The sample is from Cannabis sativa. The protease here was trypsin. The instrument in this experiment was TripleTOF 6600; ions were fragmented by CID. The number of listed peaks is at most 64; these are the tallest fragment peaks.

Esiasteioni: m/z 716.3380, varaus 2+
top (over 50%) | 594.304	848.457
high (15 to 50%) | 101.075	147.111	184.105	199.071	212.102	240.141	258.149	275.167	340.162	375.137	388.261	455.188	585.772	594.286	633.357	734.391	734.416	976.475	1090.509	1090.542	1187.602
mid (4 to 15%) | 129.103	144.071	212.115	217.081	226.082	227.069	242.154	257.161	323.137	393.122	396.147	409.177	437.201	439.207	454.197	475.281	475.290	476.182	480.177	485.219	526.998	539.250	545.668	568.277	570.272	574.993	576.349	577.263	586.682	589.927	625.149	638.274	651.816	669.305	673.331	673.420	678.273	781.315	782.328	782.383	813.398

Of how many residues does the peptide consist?
A total of 13 residues.

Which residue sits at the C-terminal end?
Lysine, written K.

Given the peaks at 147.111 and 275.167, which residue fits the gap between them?
The distance between the peaks is 128.056, which fits the residue mass of glutamine (Q), 128.059.

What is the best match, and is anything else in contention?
{"EDPNQNTGTSIQK": "high, 99%"}

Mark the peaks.
y1-H2O: 129.103
y1: 147.111
a2: 217.081
b2-H2O: 227.069
y2-H2O: 257.161
y2-NH3: 258.149
y2: 275.167
internal PNQ: 340.162
y3: 388.261
internal DPNQ: 455.188
y4: 475.290
y11++: 594.304
y6: 633.357
y12++: 651.816
y7: 734.416
b7-H2O: 781.315
y8: 848.457
y10: 1090.542
y11: 1187.602

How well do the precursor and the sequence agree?
Calc. m/z 716.3392, error -1.6 ppm.

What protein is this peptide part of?
Pectinesterase (F8388_027176, A0A7J6FP55), residues 428 to 440 (shared; other genes: 1).